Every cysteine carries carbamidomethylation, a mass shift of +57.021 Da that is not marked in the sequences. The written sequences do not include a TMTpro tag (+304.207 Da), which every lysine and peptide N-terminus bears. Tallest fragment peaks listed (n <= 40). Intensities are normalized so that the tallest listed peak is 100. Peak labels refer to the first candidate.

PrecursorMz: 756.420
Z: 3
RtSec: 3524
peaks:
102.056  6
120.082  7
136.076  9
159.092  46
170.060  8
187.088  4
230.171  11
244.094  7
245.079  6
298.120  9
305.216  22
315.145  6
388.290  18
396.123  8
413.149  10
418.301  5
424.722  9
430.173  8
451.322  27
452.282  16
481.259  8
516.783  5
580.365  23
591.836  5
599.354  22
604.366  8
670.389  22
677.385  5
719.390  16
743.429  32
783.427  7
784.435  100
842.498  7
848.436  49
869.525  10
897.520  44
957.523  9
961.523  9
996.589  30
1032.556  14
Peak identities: 451.322 (y1); 580.365 (y2); 743.429 (y3); 842.498 (y4); 957.523 (y5); 452.282 (b1); 599.354 (b2); 670.389 (b3); 784.435 (b4); 897.520 (b5); 996.589 (b6); 869.525 (a5); 244.094 (internal QD); 315.145 (internal WQ); 430.173 (internal WQD); 102.056 (imm. E); 120.082 (imm. F); 136.076 (imm. Y); 159.092 (imm. W); 305.216 (tag ion)
Candidate: FFANIVWQDVYEK
Chance of being right: 0.99
Modified residues: only the fixed ones
Formula: C97[13C]14H161N19[15N]4O27
Calculated monoisotopic mass: 2266.2283 Da
Matched intensity: 68%
Cleavages seen: 11 of 12
Protein match: RAC-alpha serine/threonine-protein kinase (Akt1, P31750)
Position in protein: 407-419

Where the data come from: The specimen is from Mus musculus. Sample details: material: medial prefrontal cortex. Cleavage enzyme: trypsin. The instrument in this experiment was Orbitrap Fusion Lumos.